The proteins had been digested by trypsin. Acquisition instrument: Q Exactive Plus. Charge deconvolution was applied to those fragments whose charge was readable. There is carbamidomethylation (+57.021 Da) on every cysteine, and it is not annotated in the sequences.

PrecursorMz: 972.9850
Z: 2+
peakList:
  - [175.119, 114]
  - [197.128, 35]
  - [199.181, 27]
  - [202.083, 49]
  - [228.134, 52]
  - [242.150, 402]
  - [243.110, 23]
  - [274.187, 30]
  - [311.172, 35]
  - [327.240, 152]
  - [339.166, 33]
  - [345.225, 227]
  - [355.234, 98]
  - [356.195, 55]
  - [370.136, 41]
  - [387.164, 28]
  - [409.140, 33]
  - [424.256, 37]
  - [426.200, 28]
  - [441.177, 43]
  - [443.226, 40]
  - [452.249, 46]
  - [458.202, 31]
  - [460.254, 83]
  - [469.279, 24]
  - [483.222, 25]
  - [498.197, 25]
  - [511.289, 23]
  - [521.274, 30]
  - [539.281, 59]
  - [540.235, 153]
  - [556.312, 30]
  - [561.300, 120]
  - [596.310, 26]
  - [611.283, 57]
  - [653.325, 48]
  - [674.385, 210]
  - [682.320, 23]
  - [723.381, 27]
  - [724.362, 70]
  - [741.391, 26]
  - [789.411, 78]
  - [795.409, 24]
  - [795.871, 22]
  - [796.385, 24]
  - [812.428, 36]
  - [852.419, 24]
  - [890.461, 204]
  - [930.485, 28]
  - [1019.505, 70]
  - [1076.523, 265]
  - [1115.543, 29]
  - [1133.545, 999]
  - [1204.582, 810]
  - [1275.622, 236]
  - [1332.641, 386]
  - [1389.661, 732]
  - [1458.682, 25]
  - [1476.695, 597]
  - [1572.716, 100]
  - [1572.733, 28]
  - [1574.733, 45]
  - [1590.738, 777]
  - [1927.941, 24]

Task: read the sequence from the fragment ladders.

The precursor appears at m/z 972.9850 with charge 2+; its neutral mass is 1943.955 Da.

y ladder from the C-terminus, baseline water + proton = 19.018:
y1 175.119: +156.101 = R
y2 274.187: +99.068 = V
y3 345.225: +71.038 = A
y4 460.254: +115.029 = D
y5 561.300: +101.046 = T
y6 674.385: +113.085 = L/I
y7 789.411: +115.026 = D
y8 890.461: +101.050 = T
y9 1019.505: +129.044 = E
y10 1076.523: +57.018 = G
y11 1133.545: +57.022 = G
y12 1204.582: +71.037 = A
y13 1275.622: +71.040 = A
y14 1332.641: +57.019 = G
y15 1389.661: +57.020 = G
y16 1476.695: +87.034 = S
y17 1590.738: +114.043 = N
Gap from the last y ion to MH+: 354.22 = a gap, not read here

b series from the N-terminal end, starting value H+ (1.007):
b 242.150: +241.143 = a gap, perhaps L/I + Q
b 355.234: +113.084 = L/I
b 469.279: +114.045 = N
b 556.312: +87.033 = S
b 741.391: +185.079 = a gap, perhaps A + N, or G + Q
b 812.428: +71.037 = A

The steps fix {241.143}LNSGGAAGGETDLTDAVR, where a mass stands for residues that they leave open. Mass does not tell L from I, so L stands for either.

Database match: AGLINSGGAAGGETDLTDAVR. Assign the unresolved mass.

241.143: AGL, 241.143 by calculation
Peptide mass: 1943.955 Da (calculated).

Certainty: firm
Peak labels:
m/z 1133.55: y11
m/z 1204.58: y12
m/z 1590.74: y17
m/z 1389.66: y15
m/z 1476.70: y16
m/z 242.15: b3
m/z 1332.64: y14
m/z 1076.52: y10
m/z 1275.62: y13
m/z 345.23: y3
m/z 674.39: y6
m/z 890.46: y8
m/z 327.24: a4
m/z 561.30: y5
m/z 175.12: y1
m/z 355.23: b4
m/z 460.25: y4
m/z 789.41: y7
m/z 1019.51: y9
m/z 724.36: b9-NH3
m/z 539.28: b6-NH3
m/z 228.13: int(IN)
m/z 202.08: int(NS)
m/z 653.33: b8-NH3
m/z 452.25: b5-NH3
m/z 443.23: y4-NH3
m/z 812.43: b10
m/z 556.31: b6
m/z 274.19: y2
m/z 1115.54: y11-H2O
m/z 1572.73: y17-H2O
m/z 723.38: b9-H2O
m/z 596.31: b7-NH3
m/z 741.39: b9
m/z 1458.68: y16-H2O
m/z 469.28: b5
m/z 852.42: y18++
m/z 795.87: y17++